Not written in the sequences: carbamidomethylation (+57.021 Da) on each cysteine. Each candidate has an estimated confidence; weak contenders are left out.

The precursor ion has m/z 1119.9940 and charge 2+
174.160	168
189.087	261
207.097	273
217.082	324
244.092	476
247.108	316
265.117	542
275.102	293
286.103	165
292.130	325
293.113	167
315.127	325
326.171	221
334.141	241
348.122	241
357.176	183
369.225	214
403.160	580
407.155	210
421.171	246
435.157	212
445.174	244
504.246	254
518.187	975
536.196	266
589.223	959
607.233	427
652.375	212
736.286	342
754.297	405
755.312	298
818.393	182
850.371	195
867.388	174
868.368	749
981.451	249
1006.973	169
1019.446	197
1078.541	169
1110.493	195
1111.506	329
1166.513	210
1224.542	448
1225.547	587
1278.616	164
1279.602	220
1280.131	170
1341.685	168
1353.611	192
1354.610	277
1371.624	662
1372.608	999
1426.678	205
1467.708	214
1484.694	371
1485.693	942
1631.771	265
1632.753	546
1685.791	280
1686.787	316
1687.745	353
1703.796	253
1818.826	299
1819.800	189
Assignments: b4-H2O (518.187), b5-H2O (589.223), y13 13C (1485.693), y8 (868.368), y12 (1371.624), y11 13C (1225.547), b3-H2O (403.160), a2 (265.117), QD internal (244.092), y11 (1224.542), b5 (607.233), b6 (754.297), y13 (1484.694), b6-H2O (736.286), QDA internal (315.127), YQ internal (292.130), DT internal (217.082), y15-NH3 13C (1686.787), b2-H2O (275.102), y15-NH3 (1685.791), b11-NH3 13C (1354.610), y2 (207.097), b4 (536.196), y14 (1631.771), y2-H2O (189.087), LFNE internal (504.246), y9 (981.451), b3 (421.171), TMD internal (348.122), DAF internal (334.141), y4-H2O (435.157), YQD internal (407.155), y10 (1110.493), b7-NH3 (850.371), b11-NH3 (1353.611), NEL internal (357.176), b7 (867.388), b2 (293.113)
Best candidate: EYQDAFLFNELKGETMDTS via the M+1 peak (confidence 90%)
Modifications: none
Molecular formula: C98H144N22O36S
Theoretical neutral mass: 2236.9834 Da
Share of listed intensity explained: 68%
Precursor neutral mass: 2237.973 Da (M+1 peak)

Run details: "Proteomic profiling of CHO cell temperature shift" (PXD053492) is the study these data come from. This one is from Cricetulus griseus. Experimental condition: strain: CHO-K1 (monoclonal antibody producing); material: cells; medium: SFM-II; treatment: temperature shift to 31 °C. Proteins were subjected to digestion with trypsin. Mass spectrometer Orbitrap Eclipse, fragmentation HCD.